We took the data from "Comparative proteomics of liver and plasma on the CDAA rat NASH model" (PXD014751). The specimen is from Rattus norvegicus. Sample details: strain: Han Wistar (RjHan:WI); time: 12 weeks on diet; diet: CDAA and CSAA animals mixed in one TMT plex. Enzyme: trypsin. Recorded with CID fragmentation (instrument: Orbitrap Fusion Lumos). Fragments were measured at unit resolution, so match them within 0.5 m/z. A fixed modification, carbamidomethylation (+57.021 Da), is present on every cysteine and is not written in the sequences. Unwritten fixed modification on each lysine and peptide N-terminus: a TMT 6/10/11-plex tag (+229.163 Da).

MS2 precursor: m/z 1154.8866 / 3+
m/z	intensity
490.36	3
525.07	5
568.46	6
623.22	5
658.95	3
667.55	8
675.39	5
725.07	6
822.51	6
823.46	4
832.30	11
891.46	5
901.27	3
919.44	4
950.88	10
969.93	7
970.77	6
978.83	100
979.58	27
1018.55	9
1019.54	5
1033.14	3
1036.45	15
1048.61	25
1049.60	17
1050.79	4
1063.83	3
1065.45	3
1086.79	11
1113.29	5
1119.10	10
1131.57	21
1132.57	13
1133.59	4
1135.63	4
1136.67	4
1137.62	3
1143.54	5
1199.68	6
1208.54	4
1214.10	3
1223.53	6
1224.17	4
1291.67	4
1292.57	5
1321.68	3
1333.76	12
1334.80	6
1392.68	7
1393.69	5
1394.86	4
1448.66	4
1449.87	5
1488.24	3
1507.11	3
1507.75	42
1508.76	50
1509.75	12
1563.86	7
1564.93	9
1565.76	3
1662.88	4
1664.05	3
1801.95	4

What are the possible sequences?
DLCWDVLCTDPPVVDDPTSPEFNANK (confidence 0.99)

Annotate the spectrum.
490.36 [y2]; 675.39 [y4]; 822.51 [y5]; 1048.61 [y7]; 1135.63 [y8]; 568.46 [y8^2]; 1333.76 [y10]; 667.55 [y10^2]; 1448.66 [y11]; 725.07 [y11^2]; 1563.86 [y12]; 1662.88 [y13]; 832.30 [y13^2]; 978.83 [y16^2]; 1036.45 [y17^2]; 1086.79 [y18^2]; 919.44 [b5]; 1018.55 [b6]; 1131.57 [b7]; 1291.67 [b8]; 1392.68 [b9]; 1507.75 [b10]; 950.88 [b14^2]; 1065.45 [b16^2]; 1214.10 [y20-H2O^2]; 891.46 [a5]; 823.46 [y5 isotope]; 1019.54 [b6 isotope]; 1049.60 [y7 isotope]; 1132.57 [b7 isotope]; 1136.67 [y8 isotope]; 1334.80 [y10 isotope]; 1393.69 [b9 isotope]; 1664.05 [y13 isotope]

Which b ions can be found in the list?
b5, b6, b7, b8, b9, b10, b14 and b16.

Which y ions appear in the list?
y2, y4, y5, y7, y8, y10, y11, y12, y13, y16, y17 and y18.

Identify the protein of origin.
Alpha-mannosidase (Man2b1, F7FG85), residues 277 to 302.

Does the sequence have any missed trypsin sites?
None.